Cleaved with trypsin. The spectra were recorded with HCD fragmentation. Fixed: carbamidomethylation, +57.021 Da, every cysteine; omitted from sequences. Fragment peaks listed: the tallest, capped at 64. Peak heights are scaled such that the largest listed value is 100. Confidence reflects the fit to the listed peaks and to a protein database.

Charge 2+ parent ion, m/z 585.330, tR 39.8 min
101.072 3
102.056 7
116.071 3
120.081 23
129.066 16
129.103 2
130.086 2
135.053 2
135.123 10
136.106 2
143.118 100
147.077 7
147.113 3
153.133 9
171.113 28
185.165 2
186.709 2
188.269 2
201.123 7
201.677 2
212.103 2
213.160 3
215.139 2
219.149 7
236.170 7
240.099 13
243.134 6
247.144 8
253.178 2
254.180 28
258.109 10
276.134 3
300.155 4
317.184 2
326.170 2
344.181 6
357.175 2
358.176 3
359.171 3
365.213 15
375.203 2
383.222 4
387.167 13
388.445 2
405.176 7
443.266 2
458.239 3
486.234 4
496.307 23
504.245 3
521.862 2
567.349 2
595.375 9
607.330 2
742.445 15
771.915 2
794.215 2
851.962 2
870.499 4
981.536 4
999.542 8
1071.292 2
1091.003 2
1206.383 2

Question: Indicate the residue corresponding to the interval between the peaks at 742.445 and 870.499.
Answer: A difference of 128.054 is observed; it matches glutamine (Q), residue mass 128.059.

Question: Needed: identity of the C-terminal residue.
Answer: K = lysine.

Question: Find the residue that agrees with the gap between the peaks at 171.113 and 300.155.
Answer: gap=129.042; residue=glutamate (E); residue mass=129.043

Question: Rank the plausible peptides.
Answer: AVEQFVLETK[Label:13C(6)], 99%

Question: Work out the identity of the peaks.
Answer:
mz,ion
143.118,a2
254.180,y2
171.113,b2
120.081,imm(F)
496.307,y4
742.445,y6
365.213,y3-H2O
387.167,int. EQF-H2O
240.099,int. EQ-H2O
258.109,int. EQ
135.123,y1-H2O
595.375,y5
153.133,y1
999.542,y8
247.144,int. FV
405.176,int. EQF
219.149,int. FV-CO
236.170,y2-H2O
102.056,imm(E)
243.134,int. LE
344.181,int. LET
383.222,y3
300.155,b3
870.499,y7
981.536,y8-H2O
276.134,int. QF
504.245,int. VEQF
101.072,imm(Q)
213.160,int. VL
215.139,int. LE-CO
136.106,y1-NH3
185.165,int. VL-CO
357.175,int. VEQ
326.170,int. LET-H2O
375.203,int. QFV

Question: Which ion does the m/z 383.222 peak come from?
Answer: The m/z 383.222 peak is y3, meaning the last 3 residues (ETK), charge 1+.

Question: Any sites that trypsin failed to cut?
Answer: Count: 0.